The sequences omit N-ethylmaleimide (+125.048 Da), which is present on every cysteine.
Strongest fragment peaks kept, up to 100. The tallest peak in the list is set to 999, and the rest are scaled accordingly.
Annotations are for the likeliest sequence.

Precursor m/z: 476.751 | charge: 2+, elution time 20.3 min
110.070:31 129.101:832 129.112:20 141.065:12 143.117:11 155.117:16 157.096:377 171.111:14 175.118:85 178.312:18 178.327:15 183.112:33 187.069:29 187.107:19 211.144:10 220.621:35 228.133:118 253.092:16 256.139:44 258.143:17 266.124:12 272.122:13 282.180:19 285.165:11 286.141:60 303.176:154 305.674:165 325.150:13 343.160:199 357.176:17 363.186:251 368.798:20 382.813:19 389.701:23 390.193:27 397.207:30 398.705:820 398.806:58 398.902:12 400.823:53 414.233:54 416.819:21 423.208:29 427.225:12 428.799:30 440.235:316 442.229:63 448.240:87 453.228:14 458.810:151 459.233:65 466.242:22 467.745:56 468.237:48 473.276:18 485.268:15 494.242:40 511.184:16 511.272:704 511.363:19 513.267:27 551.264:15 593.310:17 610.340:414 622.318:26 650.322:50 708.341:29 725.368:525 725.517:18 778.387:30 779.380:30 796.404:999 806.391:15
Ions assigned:
imm. H	110.070
a2+	129.101
imm. R	129.112
internal VA-CO	143.117
b2+	157.096
internal VA	171.111
y1+	175.118
internal AD	187.069
b3+	228.133
y4++	256.139
internal HQ	266.124
y2-H2O+	285.165
internal VAD	286.141
y2+	303.176
y5++	305.674
b4-H2O+	325.150
b4+	343.160
internal ADVA	357.176
y6++	363.186
y7-NH3++	390.193
y7++	398.705
a5+	414.233
y3-NH3+	423.208
y3+	440.235
b5+	442.229
y8++	448.240
prec-H2O++	467.745
prec-NH3++	468.237
a6+	485.268
y4-NH3+	494.242
y4+	511.272
b6+	513.267
y5-NH3+	593.310
y5+	610.340
b7+	650.322
y6-NH3+	708.341
y6+	725.368
b8+	778.387
y7-NH3+	779.380
y7+	796.404
Shortlist:
  GVADVAHQR	99%
Mods: none
Matched intensity: 89%
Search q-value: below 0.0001
Protein match: Eukaryotic translation initiation factor 3 subunit B (PRT1, A0A0K3CEB3)
Organism: Rhodotorula toruloides
Precursor neutral mass: 951.487 Da
Residues the ladder does not order: none

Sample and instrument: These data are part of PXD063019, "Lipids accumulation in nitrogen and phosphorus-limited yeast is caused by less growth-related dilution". The study's record names Yarrowia lipolytica and Rhodotorula toruloides. Experimental condition: strain: IFO0880; material: cells; method: label-free data-dependent acquisition, Orbitrap Fusion Lumos. The digestion used trypsin. The experiment used HCD for fragmentation.